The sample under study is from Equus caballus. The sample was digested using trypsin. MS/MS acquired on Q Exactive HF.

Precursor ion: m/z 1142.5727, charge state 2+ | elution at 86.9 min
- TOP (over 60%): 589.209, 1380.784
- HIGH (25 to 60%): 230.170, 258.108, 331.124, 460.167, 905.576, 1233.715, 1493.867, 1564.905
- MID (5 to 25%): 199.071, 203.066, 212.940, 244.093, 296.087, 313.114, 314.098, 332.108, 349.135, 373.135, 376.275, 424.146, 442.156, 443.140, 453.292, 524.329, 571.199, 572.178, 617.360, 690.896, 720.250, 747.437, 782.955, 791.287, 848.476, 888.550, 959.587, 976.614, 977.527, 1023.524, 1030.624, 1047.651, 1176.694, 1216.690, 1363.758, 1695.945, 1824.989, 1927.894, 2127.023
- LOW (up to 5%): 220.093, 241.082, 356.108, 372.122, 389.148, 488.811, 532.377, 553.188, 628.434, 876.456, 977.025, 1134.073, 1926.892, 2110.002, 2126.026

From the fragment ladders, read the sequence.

The precursor at m/z 1142.5727, charge 2+, has a neutral mass of 2283.131 Da.

The y-ion series, read from the C-terminus, with a start of 19.018 (water plus a proton):
y1 376.275: +357.257 = K(+229.16)
y2 532.377: +156.102 = R
y? 905.576: +373.199 = a gap of unknown composition
y? 976.614: +71.038 = A
y? 1047.651: +71.037 = A
y? 1176.694: +129.043 = E
y? 1233.715: +57.021 = G
y? 1380.784: +147.069 = F
y? 1493.867: +113.083 = L/I
y? 1564.905: +71.038 = A
y? 1695.945: +131.040 = M
y? 1824.989: +129.044 = E
From the last y ion up to MH+: 459.15 = a gap of unknown composition

From a start of one proton (1.007), the b ions read from the N-terminal end:
b? 332.108: +331.101 = a gap of unknown composition
b? 460.167: +128.059 = Q
b? 589.209: +129.042 = E
b? 720.250: +131.041 = M
b? 791.287: +71.037 = A

These singly charged ions give only part of the sequence: {331.101}QEMALFGEAA{373.199}RK(tmt). L stands for leucine or isoleucine, which have the same mass.

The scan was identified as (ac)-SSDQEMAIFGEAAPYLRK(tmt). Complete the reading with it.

331.101 = (ac)-SSD (calculated 331.102)
373.199 = PYL (calculated 373.200)
Its calculated mass is 2283.141 Da, and the precursor gives 2283.131.

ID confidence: almost certain, 99%
Interpreted peaks: 199.07 b(2)-H2O | 203.07 int SD | 230.17 tag ion | 244.09 int DQ | 258.11 int QE | 313.11 int SDQ-H2O | 314.10 b(3)-H2O | 331.12 int SDQ | 332.11 b(3) | 373.14 int DQE | 376.28 y(1) | 389.15 int QEM | 442.16 b(4)-H2O | 443.14 b(4)-NH3 | 460.17 b(4) | 532.38 y(2) | 571.20 b(5)-H2O | 572.18 b(5)-NH3 | 589.21 b(5) | 617.36 y(9)^2 | 628.43 y(3)-NH3 | 690.90 y(10)^2 | 720.25 b(6) | 747.44 y(11)^2 | 782.96 y(12)^2 | 791.29 b(7) | 848.48 y(13)^2 | 888.55 y(5)-NH3 | 905.58 y(5) | 959.59 y(6)-NH3 | 976.61 y(6) | 977.03 y(15)^2 | 977.53 y(15)^2 iso1 | 1030.62 y(7)-NH3 | 1047.65 y(7) | 1134.07 precursor-NH3^2 | 1176.69 y(8) | 1216.69 y(9)-NH3 | 1233.72 y(9) | 1363.76 y(10)-NH3 | 1380.78 y(10) | 1493.87 y(11) | 1564.91 y(12) | 1695.95 y(13) | 1824.99 y(14)